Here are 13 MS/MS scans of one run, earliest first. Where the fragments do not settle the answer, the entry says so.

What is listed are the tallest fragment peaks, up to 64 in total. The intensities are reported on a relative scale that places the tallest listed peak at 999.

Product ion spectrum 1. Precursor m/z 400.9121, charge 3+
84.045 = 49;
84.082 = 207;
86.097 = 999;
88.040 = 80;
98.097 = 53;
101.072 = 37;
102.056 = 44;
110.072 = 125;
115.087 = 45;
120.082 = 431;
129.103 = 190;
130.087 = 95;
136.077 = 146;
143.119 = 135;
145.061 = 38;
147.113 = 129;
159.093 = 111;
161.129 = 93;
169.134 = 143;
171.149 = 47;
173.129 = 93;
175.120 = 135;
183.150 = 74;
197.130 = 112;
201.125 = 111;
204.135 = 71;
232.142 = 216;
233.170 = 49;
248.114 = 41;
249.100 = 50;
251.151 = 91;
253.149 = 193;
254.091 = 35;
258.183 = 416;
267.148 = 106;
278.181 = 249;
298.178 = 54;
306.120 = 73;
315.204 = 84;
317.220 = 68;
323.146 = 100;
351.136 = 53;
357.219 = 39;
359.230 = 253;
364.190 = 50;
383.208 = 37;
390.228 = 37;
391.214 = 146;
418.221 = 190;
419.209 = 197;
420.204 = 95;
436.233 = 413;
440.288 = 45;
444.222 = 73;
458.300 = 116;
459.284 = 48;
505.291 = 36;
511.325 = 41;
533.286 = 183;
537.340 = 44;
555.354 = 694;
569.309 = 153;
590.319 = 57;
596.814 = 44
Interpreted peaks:
imm. K-NH3	84.082
imm. L/I	86.097
imm. D	88.040
imm. F	120.082
y1	175.120
a2	201.125
y4^2	267.148
b5^2	278.181
b3	357.219
y3-H2O	418.221
y3-NH3	419.209
y3	436.233
b9-NH3^2	505.291
y4	533.286
b5-H2O	537.340
b5	555.354
Match: LDKVVLPNFR
Confidence: 90%

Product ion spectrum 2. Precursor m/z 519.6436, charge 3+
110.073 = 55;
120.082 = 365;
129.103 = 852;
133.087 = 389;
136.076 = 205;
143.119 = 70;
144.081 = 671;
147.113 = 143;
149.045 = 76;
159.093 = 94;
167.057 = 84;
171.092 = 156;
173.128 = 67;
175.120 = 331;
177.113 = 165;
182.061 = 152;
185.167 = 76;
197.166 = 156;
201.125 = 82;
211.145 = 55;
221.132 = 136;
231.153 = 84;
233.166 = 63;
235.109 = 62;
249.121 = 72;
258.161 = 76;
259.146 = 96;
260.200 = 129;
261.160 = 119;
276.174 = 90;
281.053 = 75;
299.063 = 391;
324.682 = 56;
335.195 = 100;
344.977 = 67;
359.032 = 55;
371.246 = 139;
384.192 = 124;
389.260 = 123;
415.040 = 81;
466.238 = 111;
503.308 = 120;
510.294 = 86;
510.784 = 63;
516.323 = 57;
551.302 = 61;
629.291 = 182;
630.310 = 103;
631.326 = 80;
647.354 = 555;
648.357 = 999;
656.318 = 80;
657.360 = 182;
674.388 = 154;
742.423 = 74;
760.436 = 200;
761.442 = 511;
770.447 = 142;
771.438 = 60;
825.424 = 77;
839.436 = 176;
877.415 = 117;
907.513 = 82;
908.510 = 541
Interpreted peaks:
y1-H2O	129.103
y1	147.113
y2-NH3	201.125
y5	516.323
b6	657.360
y7	674.388
b7	770.447
Match: K[+14.0157]QSLGELIGTLNAAK
Confidence: 30%
Other contenders: KQSLGE[+14.0157]LIGTLNAAK (prob. 10%); another sequence or form (prob. 60%)

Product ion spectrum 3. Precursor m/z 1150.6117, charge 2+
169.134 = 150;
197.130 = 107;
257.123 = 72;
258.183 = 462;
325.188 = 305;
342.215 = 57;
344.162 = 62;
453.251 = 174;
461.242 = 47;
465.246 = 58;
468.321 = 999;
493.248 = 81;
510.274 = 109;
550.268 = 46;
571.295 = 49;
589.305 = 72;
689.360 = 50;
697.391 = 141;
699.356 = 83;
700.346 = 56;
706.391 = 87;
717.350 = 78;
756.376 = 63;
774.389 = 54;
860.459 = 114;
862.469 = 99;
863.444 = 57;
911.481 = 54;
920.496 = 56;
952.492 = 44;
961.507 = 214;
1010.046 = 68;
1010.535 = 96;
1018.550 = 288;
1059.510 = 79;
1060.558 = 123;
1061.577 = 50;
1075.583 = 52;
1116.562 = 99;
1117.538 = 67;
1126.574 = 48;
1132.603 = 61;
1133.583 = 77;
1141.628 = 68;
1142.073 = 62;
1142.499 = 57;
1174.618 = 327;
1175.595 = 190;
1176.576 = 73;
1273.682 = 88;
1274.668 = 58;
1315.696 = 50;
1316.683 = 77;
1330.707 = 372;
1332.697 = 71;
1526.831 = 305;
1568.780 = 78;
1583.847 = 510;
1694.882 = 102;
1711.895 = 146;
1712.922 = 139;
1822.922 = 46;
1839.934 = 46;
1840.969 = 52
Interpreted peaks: -
Match: unassigned

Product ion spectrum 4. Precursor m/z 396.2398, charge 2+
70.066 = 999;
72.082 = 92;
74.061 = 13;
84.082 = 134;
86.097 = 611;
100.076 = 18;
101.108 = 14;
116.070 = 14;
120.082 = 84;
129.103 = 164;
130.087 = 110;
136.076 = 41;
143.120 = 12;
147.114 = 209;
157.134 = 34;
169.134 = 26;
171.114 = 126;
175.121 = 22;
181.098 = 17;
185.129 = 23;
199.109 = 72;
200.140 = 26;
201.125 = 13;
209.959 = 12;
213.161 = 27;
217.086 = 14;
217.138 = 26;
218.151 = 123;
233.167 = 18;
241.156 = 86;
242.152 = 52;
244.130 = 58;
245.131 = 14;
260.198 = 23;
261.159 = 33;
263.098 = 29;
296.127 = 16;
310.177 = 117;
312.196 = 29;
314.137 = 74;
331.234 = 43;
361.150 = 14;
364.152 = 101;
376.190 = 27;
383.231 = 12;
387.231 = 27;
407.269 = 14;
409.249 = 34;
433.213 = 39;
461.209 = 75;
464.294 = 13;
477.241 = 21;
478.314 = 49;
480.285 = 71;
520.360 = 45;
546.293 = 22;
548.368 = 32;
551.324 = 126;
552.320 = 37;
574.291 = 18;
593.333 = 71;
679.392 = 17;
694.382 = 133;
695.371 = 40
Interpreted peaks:
imm. V	72.082
imm. K-NH3	84.082
imm. L/I	86.097
a1	100.076
imm. K	101.108
y1-H2O	129.103
y1-NH3	130.087
imm. Y	136.076
y1	147.114
a2	213.161
b2	241.156
AAV internal	242.152
y2	310.177
b3	312.196
b4	383.231
precursor-H2O^2	387.231
y3	409.249
b5-H2O	464.294
y4	480.285
y5	551.324
Match: [+27.9949]-VLAAVYK
Confidence: 85%
Other contenders: another sequence or form (prob. 15%)

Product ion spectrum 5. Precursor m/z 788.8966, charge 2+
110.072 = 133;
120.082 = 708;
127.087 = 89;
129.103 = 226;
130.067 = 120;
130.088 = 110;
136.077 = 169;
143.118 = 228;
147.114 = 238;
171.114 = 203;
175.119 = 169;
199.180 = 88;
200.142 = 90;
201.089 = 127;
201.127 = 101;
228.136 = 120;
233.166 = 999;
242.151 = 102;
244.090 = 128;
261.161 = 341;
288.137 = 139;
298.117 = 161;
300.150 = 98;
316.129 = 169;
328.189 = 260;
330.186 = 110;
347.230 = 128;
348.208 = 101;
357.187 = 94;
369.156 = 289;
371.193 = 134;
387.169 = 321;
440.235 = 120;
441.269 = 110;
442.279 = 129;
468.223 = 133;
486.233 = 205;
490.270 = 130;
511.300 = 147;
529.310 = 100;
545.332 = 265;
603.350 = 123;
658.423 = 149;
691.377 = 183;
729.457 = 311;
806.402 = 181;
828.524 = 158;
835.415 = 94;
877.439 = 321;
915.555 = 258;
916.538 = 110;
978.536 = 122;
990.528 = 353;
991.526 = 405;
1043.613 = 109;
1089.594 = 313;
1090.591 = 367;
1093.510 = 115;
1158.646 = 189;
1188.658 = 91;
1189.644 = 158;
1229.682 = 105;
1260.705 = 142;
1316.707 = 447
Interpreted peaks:
y1-H2O	129.103
y1-NH3	130.088
a2	143.118
y1	147.114
b2	171.114
b3	242.151
b4	371.193
y6	835.415
y8	1093.510
Match: AVAEIEEM[+57.0215]C[+57.0215]NILK
Confidence: 35%
Other contenders: another sequence or form (prob. 65%)

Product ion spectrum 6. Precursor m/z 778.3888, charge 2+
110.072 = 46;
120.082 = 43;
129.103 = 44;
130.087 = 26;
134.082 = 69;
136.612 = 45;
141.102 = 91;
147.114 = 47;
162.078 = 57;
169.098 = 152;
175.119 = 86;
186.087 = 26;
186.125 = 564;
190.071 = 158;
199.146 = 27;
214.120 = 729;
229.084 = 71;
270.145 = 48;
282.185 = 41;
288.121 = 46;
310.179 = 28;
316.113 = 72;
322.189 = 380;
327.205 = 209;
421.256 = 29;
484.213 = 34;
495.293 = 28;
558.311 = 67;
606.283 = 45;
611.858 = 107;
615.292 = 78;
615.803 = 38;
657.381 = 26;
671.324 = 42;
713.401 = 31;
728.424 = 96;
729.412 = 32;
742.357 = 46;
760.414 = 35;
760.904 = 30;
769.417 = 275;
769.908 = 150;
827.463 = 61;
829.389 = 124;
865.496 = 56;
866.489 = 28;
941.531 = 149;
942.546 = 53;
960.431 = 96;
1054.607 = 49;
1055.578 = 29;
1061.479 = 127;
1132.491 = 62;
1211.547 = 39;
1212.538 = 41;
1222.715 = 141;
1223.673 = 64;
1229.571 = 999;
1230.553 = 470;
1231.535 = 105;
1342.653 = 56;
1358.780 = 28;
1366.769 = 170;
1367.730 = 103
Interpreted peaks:
imm. F	120.082
PA-CO internal	141.102
PA internal	169.098
y1	175.119
a2	186.125
b2	214.120
PAT internal	270.145
IPA internal	282.185
b3-NH3	310.179
y2	322.189
b3	327.205
b5	495.293
y11-H2O^2	606.283
y11^2	615.292
y5	671.324
y6	742.357
y7	829.389
y8	960.431
y9	1061.479
y11-NH3	1212.538
y11	1229.571
y12	1342.653
Match: NVIPATMSASFDFR
Confidence: 99%

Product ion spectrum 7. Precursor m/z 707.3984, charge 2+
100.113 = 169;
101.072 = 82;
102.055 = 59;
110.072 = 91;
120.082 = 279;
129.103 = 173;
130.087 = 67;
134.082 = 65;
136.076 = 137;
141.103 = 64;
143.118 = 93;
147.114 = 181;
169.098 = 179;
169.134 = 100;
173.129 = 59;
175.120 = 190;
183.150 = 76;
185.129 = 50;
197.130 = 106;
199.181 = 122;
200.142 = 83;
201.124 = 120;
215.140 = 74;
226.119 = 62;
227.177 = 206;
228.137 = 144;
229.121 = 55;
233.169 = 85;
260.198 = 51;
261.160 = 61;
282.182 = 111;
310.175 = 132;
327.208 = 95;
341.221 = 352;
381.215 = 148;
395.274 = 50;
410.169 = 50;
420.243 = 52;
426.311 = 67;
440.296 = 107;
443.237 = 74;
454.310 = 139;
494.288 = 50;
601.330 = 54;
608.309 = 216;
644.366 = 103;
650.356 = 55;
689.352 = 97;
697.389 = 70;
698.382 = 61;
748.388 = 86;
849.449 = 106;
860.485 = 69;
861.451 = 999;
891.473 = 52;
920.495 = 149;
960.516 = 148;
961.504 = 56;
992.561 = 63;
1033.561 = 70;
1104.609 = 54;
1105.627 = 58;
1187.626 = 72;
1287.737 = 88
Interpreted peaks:
y1-H2O	129.103
y1-NH3	130.087
y1	147.114
a2	185.129
a3	282.182
b3	310.175
b4	381.215
b5	494.288
y12^2	601.330
precursor-H2O^2	698.382
y7	748.388
y8	849.449
y9	920.495
y10	1033.561
y11	1104.609
Match: [+27.9949]-LAPALATGNTVVMK
Confidence: 85%
Other contenders: another sequence or form (prob. 15%)

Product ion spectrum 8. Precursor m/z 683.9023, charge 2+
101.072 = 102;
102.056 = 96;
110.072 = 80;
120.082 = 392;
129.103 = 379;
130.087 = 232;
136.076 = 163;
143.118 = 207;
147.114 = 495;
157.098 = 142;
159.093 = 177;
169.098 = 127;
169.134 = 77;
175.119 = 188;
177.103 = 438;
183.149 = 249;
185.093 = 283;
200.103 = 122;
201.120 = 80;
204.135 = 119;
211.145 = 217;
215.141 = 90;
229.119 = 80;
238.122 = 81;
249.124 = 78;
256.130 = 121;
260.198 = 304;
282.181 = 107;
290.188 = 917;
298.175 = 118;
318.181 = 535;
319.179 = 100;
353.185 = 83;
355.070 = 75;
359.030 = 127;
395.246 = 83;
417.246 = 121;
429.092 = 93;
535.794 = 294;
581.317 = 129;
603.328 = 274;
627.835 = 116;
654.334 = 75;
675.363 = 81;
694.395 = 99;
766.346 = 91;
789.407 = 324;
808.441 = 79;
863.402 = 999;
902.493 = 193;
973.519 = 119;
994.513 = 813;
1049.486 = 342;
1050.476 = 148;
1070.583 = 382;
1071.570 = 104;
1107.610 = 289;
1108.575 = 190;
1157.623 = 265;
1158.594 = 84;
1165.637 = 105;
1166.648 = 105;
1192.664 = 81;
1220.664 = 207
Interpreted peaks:
y1-H2O	129.103
y1-NH3	130.087
y1	147.114
imm. W	159.093
y2	260.198
b3	395.246
b4	581.317
b5	694.395
b6	808.441
b8	994.513
b9	1107.610
b10	1220.664
Match: [+27.9949]-RPIWINADILK
Confidence: 40%
Other contenders: another sequence or form (prob. 60%)

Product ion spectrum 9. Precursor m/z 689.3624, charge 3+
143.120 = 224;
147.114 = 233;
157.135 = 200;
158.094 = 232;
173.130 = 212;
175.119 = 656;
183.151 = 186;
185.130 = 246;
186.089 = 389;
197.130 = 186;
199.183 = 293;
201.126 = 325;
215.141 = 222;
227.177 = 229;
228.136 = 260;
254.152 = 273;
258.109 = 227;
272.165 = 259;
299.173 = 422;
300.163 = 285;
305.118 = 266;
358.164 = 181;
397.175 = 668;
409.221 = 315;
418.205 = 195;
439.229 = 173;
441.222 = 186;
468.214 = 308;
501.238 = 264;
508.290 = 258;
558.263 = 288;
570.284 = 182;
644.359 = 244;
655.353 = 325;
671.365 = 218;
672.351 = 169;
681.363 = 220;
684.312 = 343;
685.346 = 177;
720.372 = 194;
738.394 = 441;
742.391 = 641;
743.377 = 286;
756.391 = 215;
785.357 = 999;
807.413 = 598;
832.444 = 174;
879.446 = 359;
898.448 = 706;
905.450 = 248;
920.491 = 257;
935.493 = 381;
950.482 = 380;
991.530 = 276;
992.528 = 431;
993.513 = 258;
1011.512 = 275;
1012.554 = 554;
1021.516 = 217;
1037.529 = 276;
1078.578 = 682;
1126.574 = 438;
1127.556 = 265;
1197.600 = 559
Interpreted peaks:
y1-NH3	158.094
y1	175.119
a2	258.109
b3-NH3	397.175
y3	441.222
b4-NH3	468.214
y5	684.312
b6	685.346
b7	756.391
y6	785.357
y7	898.448
y8-H2O	993.513
y8	1011.512
b10-H2O	1037.529
y10	1197.600
Match: [+27.9949]-QEKALSAIADLLTNEHER
Confidence: 50%
Other contenders: QEK[+27.9949]ALSAIADLLTNEHER (prob. 35%); another sequence or form (prob. 15%)

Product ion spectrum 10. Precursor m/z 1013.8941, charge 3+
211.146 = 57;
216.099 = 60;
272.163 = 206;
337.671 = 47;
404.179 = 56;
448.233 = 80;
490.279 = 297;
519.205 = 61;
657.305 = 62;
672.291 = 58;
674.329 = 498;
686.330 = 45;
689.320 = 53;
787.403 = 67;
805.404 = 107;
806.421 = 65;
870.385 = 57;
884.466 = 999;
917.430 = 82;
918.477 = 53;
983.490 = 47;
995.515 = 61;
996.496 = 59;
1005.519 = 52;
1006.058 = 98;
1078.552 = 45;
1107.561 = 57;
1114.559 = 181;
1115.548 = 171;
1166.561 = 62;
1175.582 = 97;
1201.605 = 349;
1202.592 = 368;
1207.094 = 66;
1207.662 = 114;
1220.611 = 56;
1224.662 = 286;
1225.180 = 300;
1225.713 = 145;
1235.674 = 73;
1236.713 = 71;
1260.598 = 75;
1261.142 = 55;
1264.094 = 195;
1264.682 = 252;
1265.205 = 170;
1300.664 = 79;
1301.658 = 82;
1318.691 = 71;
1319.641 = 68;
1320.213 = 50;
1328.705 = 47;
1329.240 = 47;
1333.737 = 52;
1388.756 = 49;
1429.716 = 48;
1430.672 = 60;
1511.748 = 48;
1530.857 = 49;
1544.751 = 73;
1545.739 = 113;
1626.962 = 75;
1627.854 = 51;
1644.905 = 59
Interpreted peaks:
b3	272.163
y4	490.279
y7-H2O	787.403
y23^2	1235.674
y13	1388.756
y14	1530.857
Match: TGILQGGPESEVELVK[+14.0157]GSQVLVTVDPAFR
Confidence: 30%
Other contenders: another sequence or form (prob. 70%)

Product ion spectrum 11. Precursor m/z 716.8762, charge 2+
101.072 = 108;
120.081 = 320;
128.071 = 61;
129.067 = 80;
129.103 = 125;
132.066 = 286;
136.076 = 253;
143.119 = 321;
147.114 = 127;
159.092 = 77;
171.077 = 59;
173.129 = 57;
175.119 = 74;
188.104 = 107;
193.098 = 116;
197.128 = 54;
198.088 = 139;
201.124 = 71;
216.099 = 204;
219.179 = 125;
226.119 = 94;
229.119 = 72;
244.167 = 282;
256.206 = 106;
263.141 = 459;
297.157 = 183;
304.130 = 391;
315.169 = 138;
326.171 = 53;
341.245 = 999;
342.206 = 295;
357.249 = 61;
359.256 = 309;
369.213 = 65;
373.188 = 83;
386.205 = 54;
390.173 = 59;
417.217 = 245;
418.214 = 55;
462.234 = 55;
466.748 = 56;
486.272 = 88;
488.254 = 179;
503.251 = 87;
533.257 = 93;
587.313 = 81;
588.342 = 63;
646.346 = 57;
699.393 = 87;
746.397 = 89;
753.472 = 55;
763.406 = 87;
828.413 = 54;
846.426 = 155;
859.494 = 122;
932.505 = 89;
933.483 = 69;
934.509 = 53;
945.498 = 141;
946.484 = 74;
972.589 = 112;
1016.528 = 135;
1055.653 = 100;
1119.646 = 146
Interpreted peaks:
imm. Q	101.072
imm. F	120.081
y1-H2O	129.103
y1	147.114
b2	304.130
y3-H2O	386.205
b3	417.217
b4	488.254
y4	533.257
b5	587.313
y5	646.346
y7-H2O	828.413
y7	846.426
y8	945.498
y9	1016.528
Match: [+27.9949]-FQLAVEALEQEK
Confidence: 90%

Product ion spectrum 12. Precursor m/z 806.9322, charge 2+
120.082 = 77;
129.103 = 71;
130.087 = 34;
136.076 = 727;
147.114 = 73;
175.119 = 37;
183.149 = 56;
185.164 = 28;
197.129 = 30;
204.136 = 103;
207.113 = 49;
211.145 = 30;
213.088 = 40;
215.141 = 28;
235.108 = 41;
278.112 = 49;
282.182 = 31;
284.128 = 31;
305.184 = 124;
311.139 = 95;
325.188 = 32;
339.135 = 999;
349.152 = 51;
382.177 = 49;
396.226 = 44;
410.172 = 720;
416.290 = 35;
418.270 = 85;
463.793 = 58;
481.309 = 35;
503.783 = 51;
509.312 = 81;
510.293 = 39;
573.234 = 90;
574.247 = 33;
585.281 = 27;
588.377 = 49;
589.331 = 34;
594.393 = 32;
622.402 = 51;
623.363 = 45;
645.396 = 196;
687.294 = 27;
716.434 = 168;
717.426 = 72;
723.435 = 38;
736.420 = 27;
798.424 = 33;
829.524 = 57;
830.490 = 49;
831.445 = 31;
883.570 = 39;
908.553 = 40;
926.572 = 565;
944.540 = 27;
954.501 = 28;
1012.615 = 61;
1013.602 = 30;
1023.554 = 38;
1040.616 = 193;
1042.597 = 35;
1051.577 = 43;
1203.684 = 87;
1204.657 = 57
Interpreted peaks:
imm. F	120.082
y1-H2O	129.103
y1-NH3	130.087
imm. Y	136.076
y1	147.114
PL-CO internal	183.149
LT-H2O internal	197.129
y2	204.136
YA-CO internal	207.113
PL internal	211.145
LT internal	215.141
YA internal	235.108
PLA internal	282.182
y3	305.184
a2	311.139
NPL internal	325.188
b2	339.135
AYN internal	349.152
a3	382.177
NPLA internal	396.226
b3	410.172
y4	418.270
y10^2	463.793
PLAGGL internal	509.312
b4	573.234
y6	588.377
y7	645.396
y8	716.434
y9	829.524
y10-H2O	908.553
y10	926.572
y11	1040.616
y12	1203.684
Match: [+27.9949]-FYAYNPLAGGLLTGK
Confidence: 90%

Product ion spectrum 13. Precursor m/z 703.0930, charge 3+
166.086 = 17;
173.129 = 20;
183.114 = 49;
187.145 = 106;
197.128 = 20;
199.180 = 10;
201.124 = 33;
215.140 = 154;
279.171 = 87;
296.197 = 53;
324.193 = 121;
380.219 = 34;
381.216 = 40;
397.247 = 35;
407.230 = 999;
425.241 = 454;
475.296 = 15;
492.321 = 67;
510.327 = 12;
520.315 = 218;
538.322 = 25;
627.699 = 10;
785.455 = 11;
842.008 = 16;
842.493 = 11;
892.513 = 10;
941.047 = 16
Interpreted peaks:
a2	199.180
y18^3	627.699
y15^2	785.455
y16^2	842.008
y17^2	892.513
y18^2	941.047
Match: ILPTLEAVAALGNK[+14.0157]VVESLR
Confidence: 20%
Other contenders: ILPTLE[+14.0157]AVAALGNKVVESLR (prob. 5%); ILPTLEAVAALGNKVVE[+14.0157]SLR (prob. 5%); another sequence or form (prob. 70%)

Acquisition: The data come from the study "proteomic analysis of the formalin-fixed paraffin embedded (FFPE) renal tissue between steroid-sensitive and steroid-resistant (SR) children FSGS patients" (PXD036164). The sample analysed here came from Homo sapiens. The sample: material: kidney biopsy, formalin-fixed paraffin-embedded; clinical group: focal segmental glomerulosclerosis (children). Peptides were generated by digestion with trypsin. For these measurements the instrument was Q Exactive HF and fragmentation was done by HCD.